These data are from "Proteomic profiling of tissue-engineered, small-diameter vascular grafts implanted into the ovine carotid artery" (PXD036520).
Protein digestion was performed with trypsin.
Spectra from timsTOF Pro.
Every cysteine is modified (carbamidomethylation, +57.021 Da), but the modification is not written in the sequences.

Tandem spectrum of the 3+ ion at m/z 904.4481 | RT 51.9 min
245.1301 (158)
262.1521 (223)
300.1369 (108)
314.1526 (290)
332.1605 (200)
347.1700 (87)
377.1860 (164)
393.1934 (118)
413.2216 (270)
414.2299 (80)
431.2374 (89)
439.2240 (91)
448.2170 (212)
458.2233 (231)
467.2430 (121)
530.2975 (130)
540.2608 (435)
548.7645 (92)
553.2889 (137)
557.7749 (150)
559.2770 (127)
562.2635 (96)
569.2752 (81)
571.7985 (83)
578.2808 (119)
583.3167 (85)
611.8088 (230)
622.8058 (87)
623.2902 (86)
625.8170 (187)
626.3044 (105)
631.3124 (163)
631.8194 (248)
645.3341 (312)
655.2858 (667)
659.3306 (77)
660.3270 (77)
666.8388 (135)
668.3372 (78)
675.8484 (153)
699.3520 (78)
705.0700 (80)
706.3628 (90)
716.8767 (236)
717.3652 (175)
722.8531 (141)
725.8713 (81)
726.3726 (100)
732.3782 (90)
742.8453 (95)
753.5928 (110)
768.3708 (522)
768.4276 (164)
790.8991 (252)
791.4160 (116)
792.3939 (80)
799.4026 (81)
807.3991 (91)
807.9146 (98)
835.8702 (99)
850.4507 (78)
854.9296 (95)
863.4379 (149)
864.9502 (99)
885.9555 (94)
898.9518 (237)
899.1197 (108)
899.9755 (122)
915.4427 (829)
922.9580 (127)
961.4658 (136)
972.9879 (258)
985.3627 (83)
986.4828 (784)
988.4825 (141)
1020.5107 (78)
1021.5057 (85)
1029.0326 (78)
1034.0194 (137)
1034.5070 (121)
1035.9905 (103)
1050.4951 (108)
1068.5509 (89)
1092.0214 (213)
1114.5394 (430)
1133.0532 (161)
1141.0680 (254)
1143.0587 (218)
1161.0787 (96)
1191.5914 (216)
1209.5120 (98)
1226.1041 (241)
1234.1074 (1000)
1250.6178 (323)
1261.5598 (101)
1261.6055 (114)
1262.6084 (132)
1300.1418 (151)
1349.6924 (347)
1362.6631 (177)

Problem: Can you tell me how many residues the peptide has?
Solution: The peptide is 24 residues long.

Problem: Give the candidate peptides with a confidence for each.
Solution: IMSVVDPNHSGLVTFQAFIDFMSR (confident, 99%)

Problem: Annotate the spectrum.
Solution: 1234.1074 y22 2+; 915.4427 y7; 986.4828 y8; 655.2858 y5; 768.3708 y6; 540.2608 y4; 1114.5394 y9; 1349.6924 b13; 1250.6178 b12; 645.3341 b6; 314.1526 b3-H2O; 413.2216 b4-H2O; 1141.0680 y20 2+; 790.8991 b15-NH3 2+; 631.8194 y10 2+ M+1; 898.9518 b17 2+; 716.8767 b14-H2O 2+; 458.2233 y7 2+; 262.1521 y2; 448.2170 internal TFQA; 332.1605 b3; 625.8170 b12 2+; 1362.6631 y11; 717.3652 b14-NH3 2+; 377.1860 internal TFQ; 631.3124 y10 2+; 245.1301 b2; 557.7749 y9 2+; 863.4379 b16 2+; 722.8531 y12-NH3 2+; 1034.0194 y18 2+; 666.8388 b13-NH3 2+; 1262.6084 y10 M+1; 530.2975 b5; 393.1934 y3; 1261.6055 y10; 726.3726 b14 2+ M+1; 807.9146 y14-NH3 2+; 854.9296 b16-NH3 2+; 548.7645 y9-H2O 2+; 807.3991 y14-H2O 2+; 431.2374 b4; 347.1700 internal FQA; 569.2752 b11 2+; 725.8713 b14 2+; 799.4026 b15 2+; 1020.5107 b19-NH3 2+; 1029.0326 b19 2+